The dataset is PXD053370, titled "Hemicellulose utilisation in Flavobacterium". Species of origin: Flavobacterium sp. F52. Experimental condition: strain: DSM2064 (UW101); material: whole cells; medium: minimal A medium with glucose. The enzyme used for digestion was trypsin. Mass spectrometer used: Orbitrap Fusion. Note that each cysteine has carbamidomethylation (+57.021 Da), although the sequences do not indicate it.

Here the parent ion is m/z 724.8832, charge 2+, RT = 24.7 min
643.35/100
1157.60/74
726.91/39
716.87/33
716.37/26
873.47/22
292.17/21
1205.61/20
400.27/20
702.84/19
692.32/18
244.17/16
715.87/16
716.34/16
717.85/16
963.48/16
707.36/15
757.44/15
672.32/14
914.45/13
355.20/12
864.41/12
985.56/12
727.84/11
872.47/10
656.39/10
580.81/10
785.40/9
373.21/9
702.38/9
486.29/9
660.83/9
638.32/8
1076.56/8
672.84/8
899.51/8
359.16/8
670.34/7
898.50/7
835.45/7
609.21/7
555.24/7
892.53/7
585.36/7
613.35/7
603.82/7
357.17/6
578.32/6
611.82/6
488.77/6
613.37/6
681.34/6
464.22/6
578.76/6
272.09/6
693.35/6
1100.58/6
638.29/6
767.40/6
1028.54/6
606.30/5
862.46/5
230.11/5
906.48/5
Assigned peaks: y2 +PK (244.17) | y3 +E (373.21) | y4 +L (486.29) | y5 +V (585.36) | y6 +A (656.39) | y7 +T (757.44) | y8 +D (872.47) | y9 +L (985.56) | y10 +D (1100.58) | y11 +G (1157.60) | y12^2 +K (643.35) | b2 +YK (292.17) | b4 +GD (464.22) | b6 +LD (692.32) | b8 +TA (864.41) | b9 +V (963.48) | b10 +L (1076.56) | b11 +E (1205.61) | y3-H2O (355.20) | prec-H2O^2 (715.87) | prec-NH3^2 (716.37)
Ranking:
1. YKGDLDTAVLEPK (0.99)
Mods: none | Precursor error: -2.8 ppm | Intensity explained: 49% | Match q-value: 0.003 | Neutral mass: 1447.752 Da | Peptide ends: one end was not made by the enzyme | Residues the ladder does not order: P12-K13